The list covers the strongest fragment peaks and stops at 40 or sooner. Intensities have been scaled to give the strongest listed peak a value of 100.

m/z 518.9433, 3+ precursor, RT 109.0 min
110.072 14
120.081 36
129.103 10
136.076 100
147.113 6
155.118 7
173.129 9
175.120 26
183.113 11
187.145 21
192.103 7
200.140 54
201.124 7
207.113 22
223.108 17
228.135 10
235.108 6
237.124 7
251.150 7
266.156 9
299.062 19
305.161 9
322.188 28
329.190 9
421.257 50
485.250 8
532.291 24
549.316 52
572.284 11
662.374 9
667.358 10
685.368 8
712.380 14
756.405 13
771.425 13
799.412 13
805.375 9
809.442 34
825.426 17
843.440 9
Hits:
* SFLHSLASYQVFR (0.99)
Modifications: none; Theoretical neutral mass: 1553.7991 Da; Share of listed intensity explained: 76%; Bond coverage: 10 of 12; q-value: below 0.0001; Protein: DNA damage-binding protein 2 (Ddb2, Q99J79); Organism: Mus musculus; Measured neutral mass: 1553.808 Da
Explained peaks: imm H at 110.072, imm F at 120.081, imm Y at 136.076, int(SL-CO) at 173.129, y1 at 175.120, int(SL-H2O) at 183.113, int(QV-CO) at 200.140, int(SL) at 201.124, a2 at 207.113, int(QV) at 228.135, b2 at 235.108, int(LH) at 251.150, y2-NH3 at 305.161, y2 at 322.188, y3 at 421.257, b4 at 485.250, y4-NH3 at 532.291, y4 at 549.316, b5 at 572.284, b6-H2O at 667.358, b6 at 685.368, y5 at 712.380, b7 at 756.405, y6 at 799.412, b8-H2O at 825.426, b8 at 843.440

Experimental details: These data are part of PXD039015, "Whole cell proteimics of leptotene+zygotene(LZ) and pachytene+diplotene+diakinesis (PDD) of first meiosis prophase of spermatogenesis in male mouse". Source species: Mus musculus. enzyme=trypsin. These are HCD spectra acquired on Q Exactive Plus.